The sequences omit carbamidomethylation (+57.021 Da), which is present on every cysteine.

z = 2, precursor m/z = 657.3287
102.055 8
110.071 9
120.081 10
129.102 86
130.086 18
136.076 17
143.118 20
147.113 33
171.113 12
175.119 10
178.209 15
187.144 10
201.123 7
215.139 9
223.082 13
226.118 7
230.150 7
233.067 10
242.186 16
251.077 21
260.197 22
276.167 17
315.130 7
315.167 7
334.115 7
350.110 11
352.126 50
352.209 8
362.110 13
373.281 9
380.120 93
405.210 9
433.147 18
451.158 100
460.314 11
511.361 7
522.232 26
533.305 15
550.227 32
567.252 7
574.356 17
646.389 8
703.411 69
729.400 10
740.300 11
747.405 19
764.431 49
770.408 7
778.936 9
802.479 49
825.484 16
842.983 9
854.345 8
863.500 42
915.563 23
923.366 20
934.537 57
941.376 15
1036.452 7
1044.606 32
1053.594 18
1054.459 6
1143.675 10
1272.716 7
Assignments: 147.113 is y1 +K, 260.197 is y2 +I, 373.281 is y3 +I, 533.305 is y4 +C, 703.411 is y6 +AV, 352.209 is y6++, 941.376 is b8, 1054.459 is b9 +I, 129.102 is y1-H2O, 130.086 is y1-NH3, 242.186 is y2-H2O, 923.366 is b8-H2O, 1036.452 is b9-H2O
Leading candidate: [Acetyl]-NQDNPAVCIIK
Assignment confidence: 99%
Mass error: -1.3 ppm; Order not shown by the fragments: N1-P5, A6-V7

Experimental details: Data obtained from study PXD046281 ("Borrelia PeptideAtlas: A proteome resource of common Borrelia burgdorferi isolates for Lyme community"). In terms of species, the sample is from Borreliella burgdorferi. Sample details: run type: fraction series; strain: B31-5A4; extract: total proteome, high pH reversed-phase fractionation; fraction: fraction 7.